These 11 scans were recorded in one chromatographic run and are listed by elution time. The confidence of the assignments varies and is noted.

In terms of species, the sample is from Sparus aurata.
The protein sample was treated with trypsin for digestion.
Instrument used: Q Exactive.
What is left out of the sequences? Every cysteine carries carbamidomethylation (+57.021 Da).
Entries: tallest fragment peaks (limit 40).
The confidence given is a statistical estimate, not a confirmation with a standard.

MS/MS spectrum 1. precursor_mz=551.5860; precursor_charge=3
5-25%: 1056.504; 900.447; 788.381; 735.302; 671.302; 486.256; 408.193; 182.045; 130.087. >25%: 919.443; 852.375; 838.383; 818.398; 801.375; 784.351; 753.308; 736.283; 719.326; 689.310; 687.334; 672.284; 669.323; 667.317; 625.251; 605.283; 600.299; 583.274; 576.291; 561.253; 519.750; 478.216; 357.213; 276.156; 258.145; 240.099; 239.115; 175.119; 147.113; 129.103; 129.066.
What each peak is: 801.375 b7, 129.103 y1-H2O, 625.251 y5, 753.308 y6, 276.156 y2, 258.145 y2-H2O, 736.283 y6-NH3, 478.216 y4, 561.253 y5-CH4SO, 687.334 b6, 784.351 b7-NH3, 583.274 b5-NH3, 689.310 b12 2+, 600.299 b5, 852.375 y7, 147.113 y1, 669.323 b6-H2O, 357.213 b3, 486.256 b4, 788.381 y7-CH4SO, 900.447 b8, 130.087 y1-NH3, 735.302 y6-H2O
Rank 1: KLDENSNVQM(+15.99)SDEK, probability 99%
Mass error: +0.1 ppm
Backbone bonds with an ion: 10 of 13
From protein: Cytochrome P450 1A1 (cyp1a1, O42457)
Protein's organism: Sparus aurata
Residues the ladder does not order: K1-D3, S11-D12
Probably mixed in: QQLSHHTVNGCNVR, 3+, precursor 550.60. Ions: 175.119 y1, 605.283 y5, 719.326 y6, 818.398 y7, 919.443 y8, 1056.504 y9

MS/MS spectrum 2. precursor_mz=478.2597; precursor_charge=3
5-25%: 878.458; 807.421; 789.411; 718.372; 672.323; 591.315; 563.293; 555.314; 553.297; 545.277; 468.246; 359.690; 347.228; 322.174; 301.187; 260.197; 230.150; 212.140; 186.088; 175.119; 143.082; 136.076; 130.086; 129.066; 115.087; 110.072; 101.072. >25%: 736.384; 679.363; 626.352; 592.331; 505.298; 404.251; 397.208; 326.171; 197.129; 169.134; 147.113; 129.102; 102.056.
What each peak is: 129.102 y1-H2O, 736.384 y8, 169.134 internal PV-CO, 592.331 y6, 197.129 internal PV, 505.298 y5, 326.171 internal PVE, 397.208 internal PVEA, 147.113 y1, 679.363 y7, 626.352 b6, 102.056 immonium E, 404.251 y4, 230.150 b2, 807.421 y9, 718.372 y8-H2O, 115.087 internal AA-CO, 130.086 y1-NH3, 129.066 internal AG, 555.314 b5, 359.690 y8-H2O 2+, 212.140 b2-H2O, 101.072 internal AG-CO, 260.197 y2, 347.228 y3, 468.246 internal PVEAA, 878.458 y10, 143.082 internal AA, 789.411 y9-H2O, 545.277 y12-NH3 2+
Rank 1: TKPVEAAGSSTGSIK, probability 99%
Mass error: +0.2 ppm
Backbone bonds with an ion: 11 of 14
From protein: Cortactin (CTTN, A0A671XRS5)
Protein's organism: Sparus aurata
Residues the ladder does not order: T1-K2, P3-E5

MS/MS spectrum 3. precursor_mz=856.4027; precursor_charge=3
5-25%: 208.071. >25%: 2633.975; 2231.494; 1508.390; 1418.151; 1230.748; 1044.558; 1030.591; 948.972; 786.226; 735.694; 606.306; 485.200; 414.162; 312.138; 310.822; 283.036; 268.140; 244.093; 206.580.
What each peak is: 414.162 b4, 948.972 y18 2+, 485.200 b5, 1044.558 y10
Rank 1: (+42.01)-ADQGAADPGNNNNNKPEASEGTIIK, probability 60% or something unlisted, probability 40%

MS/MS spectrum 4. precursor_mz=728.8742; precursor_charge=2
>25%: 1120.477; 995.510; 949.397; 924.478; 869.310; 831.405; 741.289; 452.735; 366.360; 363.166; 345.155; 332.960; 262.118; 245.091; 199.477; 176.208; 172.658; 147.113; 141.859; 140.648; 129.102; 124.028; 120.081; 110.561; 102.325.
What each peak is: 262.118 b2, 120.081 immonium F, 995.510 y9, 924.478 y8, 345.155 b3-H2O, 363.166 b3, 147.113 y1, 129.102 y1-H2O, 245.091 b2-NH3
Rank 1: FNTVASYQTAVQK, probability 90%
Mass error: -1.3 ppm
Backbone bonds with an ion: 5 of 12
From protein: Ferroptosis suppressor protein 1 (AIFM2, A0A671Y4J6)
Protein's organism: Sparus aurata
Residues the ladder does not order: F1-N2, S6-Q12

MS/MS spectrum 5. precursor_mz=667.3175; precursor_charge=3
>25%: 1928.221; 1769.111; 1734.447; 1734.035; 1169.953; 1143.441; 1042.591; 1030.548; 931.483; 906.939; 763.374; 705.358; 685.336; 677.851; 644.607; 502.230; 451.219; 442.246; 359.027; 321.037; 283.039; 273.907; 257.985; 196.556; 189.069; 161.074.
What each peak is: 931.483 y8, 1030.548 y9, 685.336 y12 2+, 189.069 b2, 161.074 a2
Rank 1: GMEEAIDSHVVAEEEARK, probability 60% or something unlisted, probability 40%

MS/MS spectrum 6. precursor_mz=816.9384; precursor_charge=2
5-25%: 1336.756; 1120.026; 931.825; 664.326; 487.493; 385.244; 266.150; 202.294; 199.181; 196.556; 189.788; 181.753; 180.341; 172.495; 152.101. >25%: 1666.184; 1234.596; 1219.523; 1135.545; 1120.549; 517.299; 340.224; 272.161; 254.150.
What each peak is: 517.299 y5, 254.150 b3-H2O, 1135.545 y11, 272.161 b3, 385.244 b4
Rank 1: GTLLIDSSTIDPSVSK, probability 90%
Mass error: +0.3 ppm
Backbone bonds with an ion: 4 of 15
From protein: 3-hydroxyisobutyrate dehydrogenase (hibadha, A0A671Y5D6)
Protein's organism: Sparus aurata
Residues the ladder does not order: G1-L3, D6-D11, P12-K16

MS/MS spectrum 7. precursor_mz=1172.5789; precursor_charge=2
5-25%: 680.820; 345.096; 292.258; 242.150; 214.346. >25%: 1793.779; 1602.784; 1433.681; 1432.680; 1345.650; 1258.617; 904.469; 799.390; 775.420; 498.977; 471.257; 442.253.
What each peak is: 1433.681 y14 isotope, 1432.680 y14, 1602.784 y16, 1258.617 y12, 1345.650 y13, 799.390 b10, 904.469 y8, 775.420 y7, 471.257 b6, 242.150 b3
Rank 1: AAVASAAEAGISSPAADESEDALLK, probability 90%
Mass error: -0.4 ppm
Backbone bonds with an ion: 9 of 24
From protein: 26S proteasome non-ATPase regulatory subunit 4 (PSMD4, A0A2R2YUM6)
Protein's organism: Sparus aurata
Residues the ladder does not order: A1-V3, A4-A6, A7-A9, P14-D17, S19-K25

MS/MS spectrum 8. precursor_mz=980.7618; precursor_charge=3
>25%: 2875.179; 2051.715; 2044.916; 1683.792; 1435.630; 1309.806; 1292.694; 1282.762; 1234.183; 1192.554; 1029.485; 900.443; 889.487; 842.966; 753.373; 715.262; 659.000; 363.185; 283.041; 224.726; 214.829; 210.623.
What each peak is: 1029.485 y8, 1435.630 y11, 753.373 y6, 900.443 y7, 1192.554 y9, 363.185 y3
Rank 1: NMKPTSFEDEYYDQYEFYNLTDK, probability 90%
Mass error: +5.2 ppm
Backbone bonds with an ion: 6 of 22
From protein: Nuclear protein 1b (nupr1b, A0A671W280)
Protein's organism: Sparus aurata
Residues the ladder does not order: N1-Y12, D13-Q14, Y18-L20, T21-K23

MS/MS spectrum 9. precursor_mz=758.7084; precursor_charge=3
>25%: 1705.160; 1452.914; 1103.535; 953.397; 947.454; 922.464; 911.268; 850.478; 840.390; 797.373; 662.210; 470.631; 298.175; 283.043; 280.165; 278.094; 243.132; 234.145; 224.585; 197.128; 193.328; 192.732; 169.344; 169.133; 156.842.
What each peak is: 947.454 b17 2+, 840.390 y14 2+, 280.165 internal PVT-H2O, 850.478 y7, 234.145 y2, 298.175 internal PVT
Rank 1: (+42.01)-AAPVTISPEEEEELREAFSK, probability 60% or something unlisted, probability 40%

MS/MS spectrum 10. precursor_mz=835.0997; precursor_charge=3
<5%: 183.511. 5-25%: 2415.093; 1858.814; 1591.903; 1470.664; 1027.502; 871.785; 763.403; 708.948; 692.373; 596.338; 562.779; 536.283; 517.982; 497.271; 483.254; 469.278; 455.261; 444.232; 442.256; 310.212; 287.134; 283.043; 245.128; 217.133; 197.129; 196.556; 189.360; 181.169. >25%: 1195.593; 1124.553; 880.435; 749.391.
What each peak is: 1124.553 y9, 749.391 y6, 880.435 y7, 217.133 internal PF-CO, 245.128 internal PF, 1027.502 y8, 562.779 y9 2+, 497.271 internal PGTGIA, 197.129 internal PV, 596.338 b6, 287.134 b3, 692.373 y5, 483.254 b5, 310.212 internal PVI, 455.261 a5
Rank 1: ATNPVIMVGPGTGIAPFMGFIQER, probability 90%
Mass error: +0.4 ppm
Backbone bonds with an ion: 8 of 23
From protein: NADPH--cytochrome P450 reductase (POR, A0A671WTI9)
Protein's organism: Sparus aurata
Residues the ladder does not order: A1-N3, P4-V5, M7-A15, F20-R24

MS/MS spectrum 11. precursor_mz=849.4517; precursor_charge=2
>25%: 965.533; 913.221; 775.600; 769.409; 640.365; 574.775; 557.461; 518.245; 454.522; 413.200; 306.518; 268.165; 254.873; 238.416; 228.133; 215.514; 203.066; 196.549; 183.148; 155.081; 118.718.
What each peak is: 518.245 y5, 228.133 b3, 268.165 internal LGP, 413.200 internal PLSD, 203.066 y2-H2O, 769.409 b8
Rank 1: GGLVEIEAVAALGPLSDS, probability 60% or something unlisted, probability 40%